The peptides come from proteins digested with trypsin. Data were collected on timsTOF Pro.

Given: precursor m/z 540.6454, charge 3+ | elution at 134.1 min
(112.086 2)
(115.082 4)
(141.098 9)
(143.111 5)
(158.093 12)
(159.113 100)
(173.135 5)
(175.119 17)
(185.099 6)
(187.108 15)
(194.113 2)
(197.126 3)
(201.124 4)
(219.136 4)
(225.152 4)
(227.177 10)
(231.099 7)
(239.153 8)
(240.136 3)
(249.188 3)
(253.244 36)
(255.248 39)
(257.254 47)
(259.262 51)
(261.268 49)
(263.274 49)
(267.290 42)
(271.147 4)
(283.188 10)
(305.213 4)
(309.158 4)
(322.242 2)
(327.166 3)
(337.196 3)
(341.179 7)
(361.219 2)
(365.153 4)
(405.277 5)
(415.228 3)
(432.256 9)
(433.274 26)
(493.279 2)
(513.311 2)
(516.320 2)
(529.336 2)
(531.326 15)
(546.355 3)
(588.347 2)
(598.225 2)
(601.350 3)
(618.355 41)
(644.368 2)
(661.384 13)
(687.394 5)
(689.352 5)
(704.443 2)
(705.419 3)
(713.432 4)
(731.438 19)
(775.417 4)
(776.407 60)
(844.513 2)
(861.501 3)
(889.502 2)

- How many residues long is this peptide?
  The peptide is 12 residues long.

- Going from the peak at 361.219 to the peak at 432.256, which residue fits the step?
  For a gap of 71.037, the match is alanine (A), with residue mass 71.037.

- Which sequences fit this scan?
  [TMTpro]-QIDDILSVASVR (0.99)

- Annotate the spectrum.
  112.086 is imm(R-NH3), 158.093 is y1-NH3, 175.119 is y1, 305.213 is whole tag, 361.219 is y3, 405.277 is a1, 415.228 is y4-NH3, 432.256 is y4, 433.274 is b1, 513.311 is y5-H2O, 529.336 is b2-NH3, 531.326 is y5, 546.355 is b2, 618.355 is y6, 644.368 is b3-NH3, 661.384 is b3, 713.432 is y7-H2O, 731.438 is y7, 776.407 is b4, 844.513 is y8, 861.501 is a5, 889.502 is b5

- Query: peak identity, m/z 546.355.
  The peak at m/z 546.355 is b2: the first 2 residues (QI), charge 1+.

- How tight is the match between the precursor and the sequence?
  We calculate m/z 540.6478, so the error is -4.4 ppm.

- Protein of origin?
  Aldo-keto reductase family 1 member A1 (AKR1A1, O70473), residues 167 to 178.

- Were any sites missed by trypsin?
  No site was missed.